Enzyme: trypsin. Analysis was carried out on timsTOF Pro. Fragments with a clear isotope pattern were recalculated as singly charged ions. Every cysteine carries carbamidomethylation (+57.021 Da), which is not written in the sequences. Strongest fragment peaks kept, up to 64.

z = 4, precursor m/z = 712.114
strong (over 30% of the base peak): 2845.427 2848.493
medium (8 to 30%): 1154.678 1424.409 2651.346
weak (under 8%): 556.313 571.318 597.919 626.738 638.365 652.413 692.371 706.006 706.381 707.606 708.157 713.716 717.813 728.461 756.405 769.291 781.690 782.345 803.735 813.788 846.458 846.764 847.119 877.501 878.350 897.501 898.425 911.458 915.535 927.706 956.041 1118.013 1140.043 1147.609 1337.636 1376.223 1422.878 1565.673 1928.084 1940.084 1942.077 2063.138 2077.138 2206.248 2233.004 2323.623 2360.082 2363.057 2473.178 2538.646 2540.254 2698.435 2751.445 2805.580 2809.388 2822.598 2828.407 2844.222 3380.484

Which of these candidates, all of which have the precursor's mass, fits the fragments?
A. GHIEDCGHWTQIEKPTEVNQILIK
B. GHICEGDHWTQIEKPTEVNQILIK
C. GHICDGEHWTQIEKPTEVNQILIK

Candidate A. Matching the b and y ions to the spectrum gives 14 for A, 12 for B and 12 for C.

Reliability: 99%
Peak annotations:
707.606 → parent-H2O^4
717.813 → b12^2
728.461 → y6
769.291 → b7
782.345 → b13^2
803.735 → y20^3
846.764 → y21^3
877.501 → y15^2
1147.609 → y19^2
1154.678 → y10
1940.084 → y16
2077.138 → y17
2360.082 → b20
2473.178 → b21
2651.346 → y22
2845.427 → parent